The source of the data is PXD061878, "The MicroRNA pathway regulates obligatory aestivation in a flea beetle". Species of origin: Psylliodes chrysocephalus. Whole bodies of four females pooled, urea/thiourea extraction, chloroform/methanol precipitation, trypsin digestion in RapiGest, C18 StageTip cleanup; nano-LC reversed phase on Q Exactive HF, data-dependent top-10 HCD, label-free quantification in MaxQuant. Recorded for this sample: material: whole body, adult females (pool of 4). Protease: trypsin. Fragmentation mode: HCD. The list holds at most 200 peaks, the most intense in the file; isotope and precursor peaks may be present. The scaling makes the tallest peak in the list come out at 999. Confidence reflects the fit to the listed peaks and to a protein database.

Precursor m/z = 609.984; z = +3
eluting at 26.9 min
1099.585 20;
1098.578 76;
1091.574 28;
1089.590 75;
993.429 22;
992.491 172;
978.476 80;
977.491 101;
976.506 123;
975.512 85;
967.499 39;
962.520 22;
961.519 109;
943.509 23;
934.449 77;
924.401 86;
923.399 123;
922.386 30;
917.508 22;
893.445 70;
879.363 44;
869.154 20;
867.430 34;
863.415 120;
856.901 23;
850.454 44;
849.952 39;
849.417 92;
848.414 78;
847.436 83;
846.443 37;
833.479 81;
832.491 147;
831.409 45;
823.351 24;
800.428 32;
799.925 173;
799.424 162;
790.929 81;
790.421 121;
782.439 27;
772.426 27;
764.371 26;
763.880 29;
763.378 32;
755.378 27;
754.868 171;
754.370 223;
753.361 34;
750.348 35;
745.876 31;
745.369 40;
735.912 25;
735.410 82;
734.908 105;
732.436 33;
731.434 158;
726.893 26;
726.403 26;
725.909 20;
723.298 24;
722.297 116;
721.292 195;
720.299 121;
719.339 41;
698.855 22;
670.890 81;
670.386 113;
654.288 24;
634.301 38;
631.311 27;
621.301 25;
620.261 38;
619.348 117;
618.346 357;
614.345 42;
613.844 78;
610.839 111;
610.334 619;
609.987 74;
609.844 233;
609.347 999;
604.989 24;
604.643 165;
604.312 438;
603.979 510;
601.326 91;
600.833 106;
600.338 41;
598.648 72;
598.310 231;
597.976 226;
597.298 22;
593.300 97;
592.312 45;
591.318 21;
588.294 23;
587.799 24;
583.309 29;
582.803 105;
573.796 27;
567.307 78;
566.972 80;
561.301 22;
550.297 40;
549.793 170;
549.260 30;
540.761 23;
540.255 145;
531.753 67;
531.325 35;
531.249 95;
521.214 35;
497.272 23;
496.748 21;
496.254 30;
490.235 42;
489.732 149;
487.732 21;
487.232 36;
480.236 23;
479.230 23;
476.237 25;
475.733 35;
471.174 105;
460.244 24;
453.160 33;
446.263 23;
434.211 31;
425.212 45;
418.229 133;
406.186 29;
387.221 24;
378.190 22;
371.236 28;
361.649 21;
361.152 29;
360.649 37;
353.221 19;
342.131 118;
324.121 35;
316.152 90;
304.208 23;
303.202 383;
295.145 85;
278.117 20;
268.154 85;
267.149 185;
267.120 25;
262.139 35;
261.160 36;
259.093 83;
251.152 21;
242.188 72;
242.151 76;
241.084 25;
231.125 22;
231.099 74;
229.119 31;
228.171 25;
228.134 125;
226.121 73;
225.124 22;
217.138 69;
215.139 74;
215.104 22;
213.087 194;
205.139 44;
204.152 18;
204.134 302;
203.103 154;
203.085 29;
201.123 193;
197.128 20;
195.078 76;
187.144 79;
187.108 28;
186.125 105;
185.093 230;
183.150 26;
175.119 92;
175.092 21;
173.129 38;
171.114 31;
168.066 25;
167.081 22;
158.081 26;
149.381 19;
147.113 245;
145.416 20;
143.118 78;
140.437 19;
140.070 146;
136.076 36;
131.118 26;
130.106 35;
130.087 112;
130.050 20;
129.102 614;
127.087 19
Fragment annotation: 129.10 is y1-H2O, 603.98 is precursor-H2O+++, 604.31 is precursor-H2O+++ iso1, 303.20 is y3, 618.35 is y6, 204.13 is y2, 147.11 is y1, 754.37 is b13-H2O++, 213.09 is b2-H2O, 201.12 is int(IS), 799.93 is y14++ iso1, 754.87 is b13-H2O++ iso1, 549.79 is y10++, 604.64 is precursor-H2O+++ iso2, 799.42 is y14++, 731.43 is y7, 203.10 is a2, 489.73 is b8-H2O++, 832.49 is y8, 540.26 is b9-H2O++, 418.23 is y4, 790.42 is y14-H2O++, 342.13 is b3-H2O, 619.35 is y6 iso1, 670.39 is y12++, 130.09 is y1-NH3, 961.52 is y9, 186.13 is y2-H2O, 734.91 is y13++, 471.17 is b4-H2O, 849.42 is b7-H2O, 601.33 is y6-NH3, 316.15 is int(SLD), 259.09 is int(EE), 735.41 is y13++ iso1, 790.93 is y14-H2O++ iso1, 670.89 is y12++ iso1, 566.97 is y15+++, 187.14 is int(TI-CO), 567.31 is y15+++ iso1, 613.84 is y11++, 1098.58 is y10, 215.14 is int(TI), 231.10 is b2, 609.99 is precursor+++, 242.19 is int(LK), 425.21 is b7-H2O++, 850.45 is y15++ iso1, 205.14 is y2 iso1, 614.35 is y11++ iso1, 490.24 is b8-H2O++ iso1, 600.34 is y6-H2O, 550.30 is y10++ iso1, 849.95 is y15++, 173.13 is int(IS-CO), 130.11 is y1-H2O iso1, 867.43 is b7, 732.44 is y7 iso1, 800.43 is y14++ iso2, 763.38 is b13++, 434.21 is b7++, 229.12 is int(LD), 496.25 is int(KHET), 549.26 is b9++, 763.88 is b13++ iso1, 187.11 is y2-NH3, 726.40 is y13-NH3++, 735.91 is y13++ iso2, 241.08 is int(EE-H2O), 540.76 is b9-H2O++ iso1, 304.21 is y3 iso1, 943.51 is y9-H2O, 215.10 is int(DV), 597.30 is b10-NH3++, 962.52 is y9 iso1, 725.91 is y13-H2O++, 197.13 is int(TI-H2O), 1099.59 is y10 iso1
Best hit: ETEELKHETISLDVGK (confidence 99%)
Elemental formula: C78H130N20O30
Monoisotopic mass: 1826.9262 Da
Intensity explained: 51%
Bond coverage: 14 of 15
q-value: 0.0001
Organism: Psylliodes chrysocephalus
Residues whose order the peaks leave open: S11-L12